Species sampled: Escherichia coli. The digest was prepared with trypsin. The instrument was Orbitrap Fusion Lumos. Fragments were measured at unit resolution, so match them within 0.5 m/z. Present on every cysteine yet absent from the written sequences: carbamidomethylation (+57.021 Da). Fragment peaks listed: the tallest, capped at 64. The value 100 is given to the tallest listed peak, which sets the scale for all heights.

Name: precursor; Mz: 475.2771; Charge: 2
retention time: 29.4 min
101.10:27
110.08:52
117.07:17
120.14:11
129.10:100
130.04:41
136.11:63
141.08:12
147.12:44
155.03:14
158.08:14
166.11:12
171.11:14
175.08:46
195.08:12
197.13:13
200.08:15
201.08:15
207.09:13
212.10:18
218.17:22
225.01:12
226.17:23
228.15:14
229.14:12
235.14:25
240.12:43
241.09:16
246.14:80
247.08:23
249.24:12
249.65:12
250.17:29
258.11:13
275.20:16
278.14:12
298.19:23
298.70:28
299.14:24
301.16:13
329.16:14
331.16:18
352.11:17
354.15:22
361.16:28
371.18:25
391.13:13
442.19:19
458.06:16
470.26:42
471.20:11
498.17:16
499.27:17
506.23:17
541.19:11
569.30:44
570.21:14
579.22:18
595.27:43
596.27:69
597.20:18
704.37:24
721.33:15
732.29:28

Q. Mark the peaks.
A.
* 147.12 = y1 +K
* 218.17 = y2 +A
* 579.22 = y5 +VVY
* 371.18 = b3 +RVD
* 470.26 = b4 +V
* 569.30 = b5 +V
* 732.29 = b6 +Y
* 200.08 = y2-H2O
* 354.15 = b3-NH3
* 228.15 = a2
* 129.10 = a1 or y1-H2O
* 136.11 = Imm-Y
* 471.20 = b4 M+1
* 570.21 = b5 M+1

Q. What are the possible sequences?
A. {"RVDVVYAK": 0.95}

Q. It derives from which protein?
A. Excinuclease cho (cho, Q8XDZ7), residues 125 to 132.